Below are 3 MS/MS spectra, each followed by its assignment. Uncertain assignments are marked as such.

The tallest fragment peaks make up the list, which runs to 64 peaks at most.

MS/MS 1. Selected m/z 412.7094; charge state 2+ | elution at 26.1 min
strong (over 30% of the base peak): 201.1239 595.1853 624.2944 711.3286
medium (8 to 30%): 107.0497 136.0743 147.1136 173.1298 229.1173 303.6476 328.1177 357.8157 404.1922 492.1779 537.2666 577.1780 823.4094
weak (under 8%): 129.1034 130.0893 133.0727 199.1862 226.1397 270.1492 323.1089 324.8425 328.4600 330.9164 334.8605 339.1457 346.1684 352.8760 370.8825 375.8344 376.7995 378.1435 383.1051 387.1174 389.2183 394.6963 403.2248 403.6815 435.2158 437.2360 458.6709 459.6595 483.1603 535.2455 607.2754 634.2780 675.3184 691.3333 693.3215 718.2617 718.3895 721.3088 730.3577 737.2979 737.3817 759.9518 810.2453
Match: unidentified

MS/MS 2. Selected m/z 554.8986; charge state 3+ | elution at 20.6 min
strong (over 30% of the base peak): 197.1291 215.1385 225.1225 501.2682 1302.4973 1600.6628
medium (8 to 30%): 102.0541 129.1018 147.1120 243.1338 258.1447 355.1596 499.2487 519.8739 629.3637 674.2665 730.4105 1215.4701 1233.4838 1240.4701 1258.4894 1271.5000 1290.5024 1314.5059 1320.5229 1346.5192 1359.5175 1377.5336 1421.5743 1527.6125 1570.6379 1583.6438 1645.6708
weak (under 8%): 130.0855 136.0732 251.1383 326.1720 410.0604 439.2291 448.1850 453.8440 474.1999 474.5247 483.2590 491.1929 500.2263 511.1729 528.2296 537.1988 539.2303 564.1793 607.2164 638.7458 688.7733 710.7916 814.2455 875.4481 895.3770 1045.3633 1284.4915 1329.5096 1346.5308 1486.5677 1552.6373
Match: unknown

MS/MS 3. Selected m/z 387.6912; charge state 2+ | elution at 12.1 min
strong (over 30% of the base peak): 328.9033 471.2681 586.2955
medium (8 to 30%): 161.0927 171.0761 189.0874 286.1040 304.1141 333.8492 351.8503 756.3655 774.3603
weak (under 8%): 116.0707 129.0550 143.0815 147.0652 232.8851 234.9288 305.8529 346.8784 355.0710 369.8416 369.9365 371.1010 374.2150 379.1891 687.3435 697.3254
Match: STDPQAR
Posterior probability: 80%
Other candidates: none found
Peak annotations: 374.2150 = y3, 471.2681 = y4, 586.2955 = y5, 687.3435 = y6, 189.0874 = b2, 304.1141 = b3, 171.0761 = b2-H2O, 286.1040 = b3-H2O, 161.0927 = a2

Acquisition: The sample was obtained from Ornithodoros moubata. Saliva of adult Ornithodoros moubata ticks was analysed separately for females and males to characterise the salivary proteome. Three biological replicate saliva pools per sex were run by label-free DDA LC-MS/MS. Saliva pooled per sample, in-solution trypsin digestion after DTT reduction and iodoacetamide alkylation; nanoLC C18 gradient 7-40% ACN over 45 min; TripleTOF 6600+ in DDA positive mode. The sample: material: saliva; time: adult. Cleaved with trypsin. Note that the instrument was TripleTOF 6600.